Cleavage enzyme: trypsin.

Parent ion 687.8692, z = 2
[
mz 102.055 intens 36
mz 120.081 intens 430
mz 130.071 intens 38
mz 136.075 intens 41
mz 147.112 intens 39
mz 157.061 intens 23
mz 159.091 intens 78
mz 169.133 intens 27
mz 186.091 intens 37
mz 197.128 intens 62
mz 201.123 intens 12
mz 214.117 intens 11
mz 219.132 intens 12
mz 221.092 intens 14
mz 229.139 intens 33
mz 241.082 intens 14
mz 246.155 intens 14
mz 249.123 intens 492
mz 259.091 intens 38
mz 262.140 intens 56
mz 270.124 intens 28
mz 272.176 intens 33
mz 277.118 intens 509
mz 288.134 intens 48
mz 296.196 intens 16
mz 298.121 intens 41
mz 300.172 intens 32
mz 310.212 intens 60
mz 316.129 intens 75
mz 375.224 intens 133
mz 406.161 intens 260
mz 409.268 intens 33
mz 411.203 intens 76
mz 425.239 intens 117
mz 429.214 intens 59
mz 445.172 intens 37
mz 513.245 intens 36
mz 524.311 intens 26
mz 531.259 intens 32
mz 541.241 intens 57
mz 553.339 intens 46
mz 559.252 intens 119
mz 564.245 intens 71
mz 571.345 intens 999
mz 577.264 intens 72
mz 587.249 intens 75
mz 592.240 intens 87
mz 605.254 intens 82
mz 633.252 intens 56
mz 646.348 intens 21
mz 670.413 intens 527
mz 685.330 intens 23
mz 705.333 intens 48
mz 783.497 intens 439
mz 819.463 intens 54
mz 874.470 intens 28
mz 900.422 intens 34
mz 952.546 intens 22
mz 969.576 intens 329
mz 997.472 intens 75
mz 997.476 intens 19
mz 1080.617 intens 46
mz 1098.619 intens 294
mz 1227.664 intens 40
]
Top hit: FEEWIVPVLDK
Conf.: near certain
PTMs: none | Chemical formula: C67H99N13O18 | Calculated monoisotopic mass: 1373.7231 Da | Error: +0.5 ppm | Matched intensity: 83% | Measured neutral mass: 1373.724 Da | Stretches of unproven order: P7-V8
Fragment assignments: 102.055 -> imm(E), 120.081 -> imm(F), 147.112 -> y1, 159.091 -> imm(W), 169.133 -> internal VP-CO, 197.128 -> internal VP, 241.082 -> internal EE-H2O, 249.123 -> a2, 259.091 -> internal EE, 262.140 -> y2, 272.176 -> internal WI-CO, 277.118 -> b2, 288.134 -> internal EW-CO, 296.196 -> internal VPV, 298.121 -> internal EW-H2O, 300.172 -> internal WI, 310.212 -> internal IVP, 316.129 -> internal EW, 375.224 -> y3, 406.161 -> b3, 411.203 -> internal EWI-H2O, 425.239 -> internal PVLD, 429.214 -> internal EWI, 445.172 -> internal EEW, 553.339 -> y5-H2O, 564.245 -> a4, 571.345 -> y5, 592.240 -> b4, 670.413 -> y6, 783.497 -> y7, 952.546 -> y8-NH3, 969.576 -> y8, 1080.617 -> y9-H2O, 1098.619 -> y9, 1227.664 -> y10